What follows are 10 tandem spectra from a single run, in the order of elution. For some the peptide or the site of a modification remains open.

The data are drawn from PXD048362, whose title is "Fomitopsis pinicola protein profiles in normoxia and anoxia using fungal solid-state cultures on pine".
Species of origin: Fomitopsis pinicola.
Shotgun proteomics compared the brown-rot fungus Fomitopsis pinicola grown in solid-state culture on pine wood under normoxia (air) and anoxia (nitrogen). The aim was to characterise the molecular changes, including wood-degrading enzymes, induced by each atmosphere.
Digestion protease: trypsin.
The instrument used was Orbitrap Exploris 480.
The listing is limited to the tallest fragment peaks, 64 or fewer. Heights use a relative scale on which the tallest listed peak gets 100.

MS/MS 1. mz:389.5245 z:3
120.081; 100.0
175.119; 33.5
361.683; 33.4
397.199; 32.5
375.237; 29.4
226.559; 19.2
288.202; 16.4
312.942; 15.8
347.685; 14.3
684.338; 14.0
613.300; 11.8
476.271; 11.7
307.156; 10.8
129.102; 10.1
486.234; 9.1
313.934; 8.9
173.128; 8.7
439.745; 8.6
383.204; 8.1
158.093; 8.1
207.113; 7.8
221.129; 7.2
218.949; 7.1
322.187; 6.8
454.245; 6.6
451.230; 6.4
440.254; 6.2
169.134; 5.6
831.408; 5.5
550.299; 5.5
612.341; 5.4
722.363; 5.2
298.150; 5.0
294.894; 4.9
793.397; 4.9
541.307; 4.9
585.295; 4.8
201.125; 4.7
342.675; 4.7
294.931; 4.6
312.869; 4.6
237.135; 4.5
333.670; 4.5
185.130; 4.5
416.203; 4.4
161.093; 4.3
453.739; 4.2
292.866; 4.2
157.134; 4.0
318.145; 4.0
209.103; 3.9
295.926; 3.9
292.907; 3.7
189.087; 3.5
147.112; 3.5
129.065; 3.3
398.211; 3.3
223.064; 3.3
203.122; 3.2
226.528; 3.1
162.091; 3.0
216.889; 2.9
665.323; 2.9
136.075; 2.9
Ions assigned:
mz,ion
175.119,y1 +R
613.300,y5
307.156,y5²⁺
684.338,y6 +A
342.675,y6²⁺
831.408,y7 +F
416.203,y7²⁺
158.093,y1-NH3
298.150,y5-H2O²⁺
333.670,y6-H2O²⁺
318.145,b3-H2O
207.113,a2
120.081,imm. F
Suggested sequence: FSTFAHTAER, probability 0.90

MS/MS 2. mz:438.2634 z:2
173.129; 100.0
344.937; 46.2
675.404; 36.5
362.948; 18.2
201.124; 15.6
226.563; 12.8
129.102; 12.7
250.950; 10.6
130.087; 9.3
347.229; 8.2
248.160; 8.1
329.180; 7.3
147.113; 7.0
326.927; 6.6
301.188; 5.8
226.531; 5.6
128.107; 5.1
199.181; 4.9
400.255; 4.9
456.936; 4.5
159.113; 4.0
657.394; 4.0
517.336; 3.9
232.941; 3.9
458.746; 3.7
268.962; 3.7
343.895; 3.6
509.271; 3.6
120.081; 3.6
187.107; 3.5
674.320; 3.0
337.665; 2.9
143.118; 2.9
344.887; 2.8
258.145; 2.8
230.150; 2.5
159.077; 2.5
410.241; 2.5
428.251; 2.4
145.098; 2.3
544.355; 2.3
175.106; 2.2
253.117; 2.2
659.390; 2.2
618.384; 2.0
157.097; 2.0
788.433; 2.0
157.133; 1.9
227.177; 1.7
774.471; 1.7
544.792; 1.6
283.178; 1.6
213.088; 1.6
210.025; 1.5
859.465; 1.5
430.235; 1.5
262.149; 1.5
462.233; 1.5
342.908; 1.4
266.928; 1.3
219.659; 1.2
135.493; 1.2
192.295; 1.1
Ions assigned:
mz,ion
147.113,y1 +K
248.160,y2 +T
347.229,y3 +V
517.336,y5 +GI
618.384,y6 +T
675.404,y7 +G
774.471,y8 +V
201.124,b2 +TV
258.145,b3 +G
129.102,y1-H2O
130.087,y1-NH3
657.394,y7-H2O
173.129,a2
230.150,a3
157.097,internal-VG
159.077,internal-GT
329.180,internal-GTGI
Suggested sequence: TVGTGIVTK, probability 0.99

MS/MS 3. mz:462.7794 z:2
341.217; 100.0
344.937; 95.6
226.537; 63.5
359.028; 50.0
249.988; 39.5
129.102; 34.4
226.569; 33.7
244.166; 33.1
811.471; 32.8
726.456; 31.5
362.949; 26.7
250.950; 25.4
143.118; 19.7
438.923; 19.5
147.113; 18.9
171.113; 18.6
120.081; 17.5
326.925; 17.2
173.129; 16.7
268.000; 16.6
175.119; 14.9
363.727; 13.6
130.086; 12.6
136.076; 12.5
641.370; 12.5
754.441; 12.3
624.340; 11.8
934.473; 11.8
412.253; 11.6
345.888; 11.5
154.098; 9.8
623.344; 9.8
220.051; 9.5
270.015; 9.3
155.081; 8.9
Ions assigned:
mz,ion
147.113,y1 +K
244.166,y2 +P
341.217,y3 +P
641.370,y6 +QTA
754.441,y7 +L
811.471,y8 +G
171.113,b2 +LG
412.253,b4 +LQ
129.102,y1-H2O
130.086,y1-NH3
623.344,y6-H2O
624.340,y6-NH3
143.118,a2
Suggested sequence: LGLQTAPPK, probability 0.99

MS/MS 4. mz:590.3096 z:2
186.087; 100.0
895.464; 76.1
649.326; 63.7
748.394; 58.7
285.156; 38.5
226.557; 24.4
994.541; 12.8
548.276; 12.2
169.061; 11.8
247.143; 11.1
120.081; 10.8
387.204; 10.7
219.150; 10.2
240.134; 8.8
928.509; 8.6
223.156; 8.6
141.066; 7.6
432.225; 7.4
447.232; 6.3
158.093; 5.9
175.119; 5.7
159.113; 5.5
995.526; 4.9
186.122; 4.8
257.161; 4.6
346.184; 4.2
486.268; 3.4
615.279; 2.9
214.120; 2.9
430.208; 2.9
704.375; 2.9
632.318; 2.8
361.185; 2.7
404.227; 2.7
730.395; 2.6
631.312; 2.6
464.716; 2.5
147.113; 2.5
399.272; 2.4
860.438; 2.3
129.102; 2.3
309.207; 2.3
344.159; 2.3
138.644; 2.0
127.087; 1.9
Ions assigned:
mz,ion
175.119,y1 +R
346.184,y3 +GN
447.232,y4 +T
548.276,y5 +T
649.326,y6 +T
748.394,y7 +V
895.464,y8 +F
994.541,y9 +V
186.087,b2 +AN
285.156,b3 +V
432.225,b4 +F
430.208,y4-NH3
631.312,y6-H2O
169.061,b2-NH3
158.093,a2
257.161,a3
404.227,a4
186.122,internal-NV-CO
214.120,internal-NV
219.150,internal-VF-CO
247.143,internal-VF
361.185,internal-NVF
120.081,imm. F
Suggested sequence: ANVFVTTTGNR, probability 0.99

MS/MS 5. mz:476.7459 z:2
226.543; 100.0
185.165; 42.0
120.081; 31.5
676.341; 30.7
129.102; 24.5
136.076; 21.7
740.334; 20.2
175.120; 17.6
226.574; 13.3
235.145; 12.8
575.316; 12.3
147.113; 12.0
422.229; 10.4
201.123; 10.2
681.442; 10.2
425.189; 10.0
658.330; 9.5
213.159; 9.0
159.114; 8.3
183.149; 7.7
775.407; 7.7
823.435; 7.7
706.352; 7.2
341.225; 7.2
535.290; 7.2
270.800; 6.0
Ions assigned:
mz,ion
147.113,y1 +K
425.189,y3 +MM[Oxidation]
740.334,y6 +DSL
213.159,b2 +LV
129.102,y1-H2O
775.407,y7-CH4SO
185.165,a2
Suggested sequence: LVDSLMM[Oxidation]K, probability 0.45 / LVDSLM[Oxidation]MK, probability 0.40

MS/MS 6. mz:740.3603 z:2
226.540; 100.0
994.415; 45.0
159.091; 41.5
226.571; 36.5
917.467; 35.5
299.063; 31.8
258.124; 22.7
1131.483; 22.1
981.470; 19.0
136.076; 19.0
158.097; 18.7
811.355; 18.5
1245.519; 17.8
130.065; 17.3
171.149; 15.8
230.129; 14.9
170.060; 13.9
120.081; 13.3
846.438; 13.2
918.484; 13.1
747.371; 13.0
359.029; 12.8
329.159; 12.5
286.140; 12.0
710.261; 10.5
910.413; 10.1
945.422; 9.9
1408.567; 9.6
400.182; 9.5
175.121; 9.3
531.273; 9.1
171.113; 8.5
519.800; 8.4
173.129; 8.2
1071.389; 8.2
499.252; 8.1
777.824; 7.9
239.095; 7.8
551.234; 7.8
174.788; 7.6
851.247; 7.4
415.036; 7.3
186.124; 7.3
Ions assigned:
mz,ion
175.121,y1 +R
811.355,y7
981.470,y9 +AV
286.140,b3 +DGL
400.182,b4 +N
499.252,b5 +V
846.438,y8-CH4SO
917.467,y9-CH4SO
Suggested sequence: DGLNVAVSDLSSM[Oxidation]R, probability 0.90

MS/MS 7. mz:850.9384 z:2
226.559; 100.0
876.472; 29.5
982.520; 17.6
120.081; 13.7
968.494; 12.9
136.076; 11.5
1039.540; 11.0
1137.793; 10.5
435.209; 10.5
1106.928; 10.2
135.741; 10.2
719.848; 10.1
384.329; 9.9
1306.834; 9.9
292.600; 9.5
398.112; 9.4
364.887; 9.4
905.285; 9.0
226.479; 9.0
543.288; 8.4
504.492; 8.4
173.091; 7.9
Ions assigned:
mz,ion
435.209,y3 +C[Carbamidomethyl]QK
968.494,y8
1039.540,y9 +A
173.091,b2 +TA
120.081,imm. F
136.076,imm. Y
Suggested sequence: TAFTGALASYAIVC[Carbamidomethyl]QK, probability 0.90

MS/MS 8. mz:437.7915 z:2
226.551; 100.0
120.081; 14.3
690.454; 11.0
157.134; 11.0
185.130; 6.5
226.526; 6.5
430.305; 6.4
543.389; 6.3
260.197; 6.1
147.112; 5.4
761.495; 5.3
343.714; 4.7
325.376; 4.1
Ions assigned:
mz,ion
147.112,y1 +K
260.197,y2 +L
430.305,y4 +GL
543.389,y5 +L
690.454,y6 +F
761.495,y7 +A
185.130,b2 +LA
157.134,a2
120.081,imm. F
Suggested sequence: LAFLGLLK, probability 0.99

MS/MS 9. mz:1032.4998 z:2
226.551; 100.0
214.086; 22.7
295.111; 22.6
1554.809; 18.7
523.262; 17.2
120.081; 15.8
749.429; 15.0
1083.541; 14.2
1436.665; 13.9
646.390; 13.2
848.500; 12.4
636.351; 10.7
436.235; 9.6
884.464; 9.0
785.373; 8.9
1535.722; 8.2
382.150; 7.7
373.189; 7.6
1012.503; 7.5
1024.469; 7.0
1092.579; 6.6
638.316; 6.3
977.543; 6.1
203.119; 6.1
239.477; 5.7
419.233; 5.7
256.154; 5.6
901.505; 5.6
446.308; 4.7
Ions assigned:
mz,ion
638.316,y6
785.373,y7 +F
884.464,y8 +V
1012.503,y9 +Q
1083.541,y10 +A
1554.809,y14
295.111,b2 +FM[Oxidation]
382.150,b3 +S
373.189,internal-QPF
120.081,imm. F
Suggested sequence: FM[Oxidation]SQPFQVAQVFTGFEGK, probability 0.90

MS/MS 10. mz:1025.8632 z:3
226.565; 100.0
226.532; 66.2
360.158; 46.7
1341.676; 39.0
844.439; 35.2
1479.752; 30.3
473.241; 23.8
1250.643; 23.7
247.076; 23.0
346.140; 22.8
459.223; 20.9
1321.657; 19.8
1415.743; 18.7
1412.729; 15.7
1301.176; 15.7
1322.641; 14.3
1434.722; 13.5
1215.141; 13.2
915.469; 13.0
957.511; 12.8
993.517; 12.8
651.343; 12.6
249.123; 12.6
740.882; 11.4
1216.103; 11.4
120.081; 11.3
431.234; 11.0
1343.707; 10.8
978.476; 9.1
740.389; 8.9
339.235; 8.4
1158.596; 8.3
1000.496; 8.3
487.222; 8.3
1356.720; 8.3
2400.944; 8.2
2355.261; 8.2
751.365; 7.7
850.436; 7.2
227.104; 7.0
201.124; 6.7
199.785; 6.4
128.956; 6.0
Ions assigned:
mz,ion
844.439,y7
915.469,y8 +A
1341.676,y12
1412.729,y13 +A
957.511,y17²⁺
1215.141,y22²⁺
1250.643,y23²⁺ +A
1356.720,y25²⁺ +IV
346.140,b3-H2O
459.223,b4-H2O
249.123,a2
120.081,imm. F
Suggested sequence: EFSIVADVVSDYPLKAPSELAPGEC[Carbamidomethyl]ILR, probability 0.90
Apparently also in the isolation window: DMIIVPEM[Oxidation]IGSVVGIYNGK/2 at m/z 1026.03, with b2 247.076, b3 360.158, b4 473.241, y6 651.343, y14 1479.752